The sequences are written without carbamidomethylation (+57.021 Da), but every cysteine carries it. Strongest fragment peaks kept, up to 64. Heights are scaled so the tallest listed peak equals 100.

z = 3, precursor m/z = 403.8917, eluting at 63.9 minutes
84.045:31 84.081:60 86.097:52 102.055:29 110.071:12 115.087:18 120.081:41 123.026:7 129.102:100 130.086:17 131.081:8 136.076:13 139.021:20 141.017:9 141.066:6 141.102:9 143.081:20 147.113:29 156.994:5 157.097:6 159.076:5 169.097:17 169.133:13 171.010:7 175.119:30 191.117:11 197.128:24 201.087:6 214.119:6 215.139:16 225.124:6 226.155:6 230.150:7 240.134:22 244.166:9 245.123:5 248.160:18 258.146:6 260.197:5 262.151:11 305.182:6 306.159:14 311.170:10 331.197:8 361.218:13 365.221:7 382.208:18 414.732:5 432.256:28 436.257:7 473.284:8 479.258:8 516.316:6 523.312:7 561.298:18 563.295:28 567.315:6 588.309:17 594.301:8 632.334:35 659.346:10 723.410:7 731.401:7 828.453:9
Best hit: AAAPAPVAEAVSR (near certain)
Calculated mass: 1208.6513 Da; Precursor error: +1.6 ppm; Intensity explained: 34%; Cleavages seen: 11 of 12; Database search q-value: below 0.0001; Precursor neutral mass: 1208.653 Da; Order not fixed by the main ion series: none
Peaks accounted for:
| m/z | ion |
|---|---|
| 632.334 | y6+ |
| 84.045 | imm(E-H2O) |
| 175.119 | y1+ |
| 102.055 | imm(E) |
| 432.256 | y4+ |
| 240.134 | int AAP |
| 143.081 | b2+ |
| 115.087 | a2+ |
| 561.298 | y5+ |
| 382.208 | b5+ |
| 361.218 | y3+ |
| 262.151 | y2+ |
| 311.170 | b4+ |
| 828.453 | y8+ |
| 479.258 | b6+ |
| 731.401 | y7+ |
| 436.257 | int PAPVA |
| 567.315 | int PVAEAV |
| 214.119 | b3+ |
| 258.146 | int AVS |
| 414.732 | y8++ |
| 245.123 | y2-NH3+ |

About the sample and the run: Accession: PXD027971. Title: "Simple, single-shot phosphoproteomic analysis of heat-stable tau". The study's record names Macaca mulatta and Rattus norvegicus. The study develops an antibody-free, single-shot LC-MS/MS method to profile phosphorylation across the whole heat-stable tau protein, first in young versus aged rat frontal cortex and then in rhesus macaque prefrontal cortex. Macaques of different ages, young (<18 years) and aged (>18 years), including an aged animal with known low tau phosphorylation, were analysed. Each sample was run as total lysate and after TiO2 phosphopeptide enrichment, using either DTT or TCEP reduction. Experimental condition: material: dorsolateral prefrontal cortex; time: 15.5 years of age; age group: young; extract: heat-stable fraction, total lysate (unenriched). Protease for the digest: trypsin. Acquisition was done on Q Exactive.